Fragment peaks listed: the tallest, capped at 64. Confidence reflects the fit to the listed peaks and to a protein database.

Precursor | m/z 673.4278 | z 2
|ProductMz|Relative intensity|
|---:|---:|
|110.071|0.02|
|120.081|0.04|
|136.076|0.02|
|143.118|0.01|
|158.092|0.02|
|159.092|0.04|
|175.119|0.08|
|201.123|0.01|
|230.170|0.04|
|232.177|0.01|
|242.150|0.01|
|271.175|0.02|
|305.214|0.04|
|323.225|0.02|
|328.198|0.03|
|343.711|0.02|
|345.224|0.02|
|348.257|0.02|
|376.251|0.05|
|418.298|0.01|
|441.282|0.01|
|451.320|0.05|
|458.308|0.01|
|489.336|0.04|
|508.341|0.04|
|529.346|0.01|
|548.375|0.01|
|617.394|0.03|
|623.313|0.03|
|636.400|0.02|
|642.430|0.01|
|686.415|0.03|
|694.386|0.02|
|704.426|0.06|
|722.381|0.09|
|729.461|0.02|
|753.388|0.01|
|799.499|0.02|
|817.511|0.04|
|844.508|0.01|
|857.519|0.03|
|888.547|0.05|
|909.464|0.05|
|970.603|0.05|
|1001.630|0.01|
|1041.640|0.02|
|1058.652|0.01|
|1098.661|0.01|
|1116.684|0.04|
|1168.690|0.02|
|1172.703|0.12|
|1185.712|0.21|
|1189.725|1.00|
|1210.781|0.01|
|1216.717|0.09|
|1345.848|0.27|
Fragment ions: y1 (175.119); y3 (345.224); y4 (458.308); y5 (529.346); y6 (642.430); y7 (729.461); y8 (857.519); y9 (970.603); b1 (376.251); b2 (489.336); b3 (617.394); b4 (704.426); b5 (817.511); b6 (888.547); b7 (1001.630); b8 (1058.652); y1-17 (158.092); y2-17 (271.175); y3-17 (328.198); y4-17 (441.282); b4-18 (686.415); b5-18 (799.499); a1 (348.257); p (1345.848); int(ALG) (242.150); whole tag (305.214)
Candidate peptides:
1) (tmtpro)-ALQSLALGLR	secure
Elemental formula: C54[13C]7H109N15[15N]2O16 | Calculated monoisotopic mass: 1344.8414 Da | Mass error: -0.2 ppm | Explained intensity: 32% | Bond coverage: 9 of 9 | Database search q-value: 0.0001 | Measured neutral mass: 1344.841 Da

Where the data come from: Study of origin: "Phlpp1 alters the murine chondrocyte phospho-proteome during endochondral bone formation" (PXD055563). The sample material stems from Mus musculus. Recorded for this sample: material: chondrocytes; extract: total protein (unenriched); fraction: 08. The protease here was trypsin. Instrument for these spectra: Orbitrap Fusion Lumos.